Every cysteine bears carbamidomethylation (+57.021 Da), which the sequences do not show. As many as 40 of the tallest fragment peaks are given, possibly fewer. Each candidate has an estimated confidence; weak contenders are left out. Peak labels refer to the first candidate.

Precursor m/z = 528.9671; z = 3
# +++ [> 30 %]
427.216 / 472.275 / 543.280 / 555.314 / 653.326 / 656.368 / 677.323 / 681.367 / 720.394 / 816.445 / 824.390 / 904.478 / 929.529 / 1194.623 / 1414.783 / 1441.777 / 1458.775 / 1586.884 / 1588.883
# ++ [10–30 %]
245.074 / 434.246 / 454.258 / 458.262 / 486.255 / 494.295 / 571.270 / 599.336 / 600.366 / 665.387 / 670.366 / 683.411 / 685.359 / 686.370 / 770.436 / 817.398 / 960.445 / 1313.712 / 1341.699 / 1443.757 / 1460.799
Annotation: 454.258 y4-18, 458.262 internal LSEK, 472.275 y4, 486.255 internal KDEL, 543.280 b5, 600.366 y5, 656.368 b6, 670.366 b12^2, 816.445 y7, 929.529 y8, 1414.783 y12
Peptide candidates:
1) AVKDELLSEKPEVK (prob. 99%)
Formula: C70H121N17O24
Calculated monoisotopic mass: 1583.8770 Da
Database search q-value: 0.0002
Species: Homo sapiens
Measured neutral mass: 1583.879 Da

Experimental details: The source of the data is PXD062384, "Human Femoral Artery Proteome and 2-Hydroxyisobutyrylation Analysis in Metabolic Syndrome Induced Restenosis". Material from Homo sapiens was analysed. Proteins were subjected to digestion with trypsin. The instrument used was timsTOF Pro. These are deconvoluted peaks, so an ion of higher charge, the precursor included, can appear at its 1+ m/z.